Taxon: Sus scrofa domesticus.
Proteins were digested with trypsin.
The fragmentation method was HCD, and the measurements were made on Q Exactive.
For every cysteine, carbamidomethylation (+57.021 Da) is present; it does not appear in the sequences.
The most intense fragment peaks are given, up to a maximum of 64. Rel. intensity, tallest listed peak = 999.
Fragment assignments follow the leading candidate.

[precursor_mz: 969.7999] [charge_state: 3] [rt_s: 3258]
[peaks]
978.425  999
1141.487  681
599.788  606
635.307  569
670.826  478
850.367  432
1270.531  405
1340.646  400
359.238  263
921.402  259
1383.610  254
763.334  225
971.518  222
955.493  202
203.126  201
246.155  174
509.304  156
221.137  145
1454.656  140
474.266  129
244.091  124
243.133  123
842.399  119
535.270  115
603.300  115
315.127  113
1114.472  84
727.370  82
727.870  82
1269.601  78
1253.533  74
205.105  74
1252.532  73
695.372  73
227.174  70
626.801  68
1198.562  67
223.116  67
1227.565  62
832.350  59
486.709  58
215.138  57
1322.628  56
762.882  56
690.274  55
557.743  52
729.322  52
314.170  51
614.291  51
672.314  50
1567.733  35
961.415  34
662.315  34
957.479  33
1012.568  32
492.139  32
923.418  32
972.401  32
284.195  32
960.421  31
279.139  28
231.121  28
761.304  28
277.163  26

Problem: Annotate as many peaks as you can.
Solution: [(215.14, "internal LE-CO"), (227.17, "b2"), (243.13, "internal LE"), (244.09, "internal NE"), (246.16, "y2"), (284.20, "b3"), (314.17, "internal ALE"), (315.13, "internal NEA"), (359.24, "y3"), (474.27, "y4"), (492.14, "internal SCED"), (509.30, "b6"), (603.30, "y5"), (695.37, "b8"), (763.33, "y6"), (832.35, "y7-H2O"), (842.40, "b9"), (850.37, "y7"), (921.40, "y8"), (955.49, "b10"), (960.42, "y9-H2O"), (978.43, "y9"), (1141.49, "y10"), (1198.56, "b12"), (1252.53, "y11-H2O"), (1253.53, "y11-H2O 13C"), (1269.60, "b13"), (1270.53, "y11"), (1322.63, "b14-H2O"), (1340.65, "b14"), (1383.61, "y12"), (1454.66, "y13"), (1567.73, "y14")]

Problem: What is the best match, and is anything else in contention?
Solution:
#1 IIGPGAGEM[+15.9949]INEAALALEYGASCEDIAR 0.98

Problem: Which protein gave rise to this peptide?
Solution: Dihydrolipoyl dehydrogenase, mitochondrial (DLD, P09623), residues 455 to 482 (not unique: other genes encoding it, 3).

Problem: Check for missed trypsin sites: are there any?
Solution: No, none.

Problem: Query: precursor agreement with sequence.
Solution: Calc. m/z 969.8003, error -0.4 ppm.

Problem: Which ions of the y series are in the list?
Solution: y2, y3, y4, y5, y6, y7, y8, y9, y10, y11, y12, y13 and y14.